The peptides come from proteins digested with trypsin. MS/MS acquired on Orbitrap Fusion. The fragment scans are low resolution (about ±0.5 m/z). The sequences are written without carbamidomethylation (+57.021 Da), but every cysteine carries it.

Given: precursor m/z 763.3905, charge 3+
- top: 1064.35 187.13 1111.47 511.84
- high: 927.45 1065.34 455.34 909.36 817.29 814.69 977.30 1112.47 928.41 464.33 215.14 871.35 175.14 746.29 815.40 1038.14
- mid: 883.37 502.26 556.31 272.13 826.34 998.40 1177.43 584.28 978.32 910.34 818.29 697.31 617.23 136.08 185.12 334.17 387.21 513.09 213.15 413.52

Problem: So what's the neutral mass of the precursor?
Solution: M = (m/z − 1.00728) × 3 = 2287.150 Da.

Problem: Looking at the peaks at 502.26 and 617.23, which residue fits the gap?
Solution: Here the gap is 114.97, a match for aspartate (D) with its residue mass of 115.03.

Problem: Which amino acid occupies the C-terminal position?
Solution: The residue is arginine (R).

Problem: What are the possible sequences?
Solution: RAEINLETLAISCAEDDVLR, probability 0.99

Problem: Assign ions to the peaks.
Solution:
y1 175.14
y3 387.21
b7^2 413.52
b8^2 464.33
y4 502.26
b10^2 556.31
b5 584.28
y5 617.23
b6 697.31
y6 746.29
y7 817.29
y7 13C 818.29
b7 826.34
b8-H2O 909.36
b8 927.45
b8 13C 928.41
y8 977.30
y8 13C 978.32
y9 1064.35
y9 13C 1065.34
b10 1111.47
b10 13C 1112.47
y10 1177.43